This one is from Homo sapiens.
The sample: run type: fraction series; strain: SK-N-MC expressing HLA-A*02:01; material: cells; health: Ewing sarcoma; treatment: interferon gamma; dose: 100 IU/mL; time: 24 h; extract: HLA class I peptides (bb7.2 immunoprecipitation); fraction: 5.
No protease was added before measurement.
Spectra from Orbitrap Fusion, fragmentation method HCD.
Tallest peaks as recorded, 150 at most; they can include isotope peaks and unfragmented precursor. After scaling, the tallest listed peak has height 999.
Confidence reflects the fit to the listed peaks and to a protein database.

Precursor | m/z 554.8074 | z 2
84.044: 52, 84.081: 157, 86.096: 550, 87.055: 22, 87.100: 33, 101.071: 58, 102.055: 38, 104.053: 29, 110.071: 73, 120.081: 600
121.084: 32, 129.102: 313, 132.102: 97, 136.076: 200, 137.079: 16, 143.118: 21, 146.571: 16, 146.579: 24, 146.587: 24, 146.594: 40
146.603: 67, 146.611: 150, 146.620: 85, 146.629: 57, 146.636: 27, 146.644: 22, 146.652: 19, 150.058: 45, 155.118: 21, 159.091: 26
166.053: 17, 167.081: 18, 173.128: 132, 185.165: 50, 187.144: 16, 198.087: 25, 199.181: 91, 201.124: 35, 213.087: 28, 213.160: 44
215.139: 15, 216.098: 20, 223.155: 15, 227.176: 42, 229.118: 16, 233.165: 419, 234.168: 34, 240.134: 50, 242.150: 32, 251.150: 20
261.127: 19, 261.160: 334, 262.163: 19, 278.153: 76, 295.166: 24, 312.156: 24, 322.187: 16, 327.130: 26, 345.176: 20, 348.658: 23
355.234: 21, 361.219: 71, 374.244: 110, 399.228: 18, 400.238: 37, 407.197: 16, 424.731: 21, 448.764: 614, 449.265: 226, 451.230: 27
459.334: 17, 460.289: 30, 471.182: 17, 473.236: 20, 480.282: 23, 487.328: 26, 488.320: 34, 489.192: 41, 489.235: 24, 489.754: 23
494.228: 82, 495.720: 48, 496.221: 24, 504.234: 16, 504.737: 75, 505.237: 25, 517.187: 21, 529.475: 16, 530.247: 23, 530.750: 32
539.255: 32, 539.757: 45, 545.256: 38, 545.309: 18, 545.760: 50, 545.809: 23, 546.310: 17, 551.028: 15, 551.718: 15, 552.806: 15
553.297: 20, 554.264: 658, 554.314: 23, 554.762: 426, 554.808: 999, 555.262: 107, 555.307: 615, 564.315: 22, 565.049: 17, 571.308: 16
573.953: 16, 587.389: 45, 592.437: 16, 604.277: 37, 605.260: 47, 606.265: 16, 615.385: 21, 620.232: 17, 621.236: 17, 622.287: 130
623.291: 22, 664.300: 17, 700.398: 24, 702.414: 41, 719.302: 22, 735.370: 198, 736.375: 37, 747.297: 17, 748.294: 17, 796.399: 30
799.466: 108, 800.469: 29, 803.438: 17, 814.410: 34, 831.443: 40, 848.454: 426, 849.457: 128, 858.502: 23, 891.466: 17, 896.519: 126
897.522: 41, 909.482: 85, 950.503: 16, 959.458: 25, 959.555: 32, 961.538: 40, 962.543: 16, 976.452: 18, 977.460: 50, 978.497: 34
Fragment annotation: y1+ +M = 150.058 | y2+ +K = 278.153 | y3+ +E = 407.197 | y4+ +S = 494.228 | y5+ +Q = 622.287 | y6+ +I = 735.370 | y7+ +L = 848.454 | y7++ = 424.731 | y8+ +L = 961.538 | b2+ +FL = 261.160 | b3+ +L = 374.244 | b4+ +I = 487.328 | b5+ +Q = 615.385 | b6+ +S = 702.414 | b8+ +EK = 959.555 | b8++ = 480.282 | y2-NH3+ = 261.127 | y5-H2O+ = 604.277 | y5-NH3+ = 605.260 | a2+ = 233.165 | a4+ = 459.334 | a5+ = 587.389 | p++ = 554.808 | internal QS-H2O = 198.087 | internal LL-CO = 199.181 | internal QS = 216.098 | internal LL = 227.176 | internal IQ = 242.150 | internal SEK = 345.176 | internal LIQ = 355.234 | internal QSEK = 473.236 | imm. E-H2O = 84.044 | imm. K-NH3 = 84.081 | imm. L/I = 86.096 | imm. Q = 101.071 | imm. E = 102.055 | imm. M = 104.053 | imm. F = 120.081 | imm. L/I M+1 = 87.100 | imm. F M+1 = 121.084 | a2+ M+1 = 234.168 | b2+ M+1 = 262.163 | p++ M+1 = 555.307 | y5-NH3+ M+1 = 606.265 | y5+ M+1 = 623.291 | y6+ M+1 = 736.375 | y7+ M+1 = 849.457 | y8+ M+1 = 962.543
Peptide: FLLIQSEKM
Match confidence: secure
Also possible: n/a
Modified residues: none
Precursor mass error: +0.4 ppm
Explained intensity: 51%
Cleavages seen: 8 of 8
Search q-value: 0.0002
Neutral mass: 1107.600 Da
Stretches of unproven order: none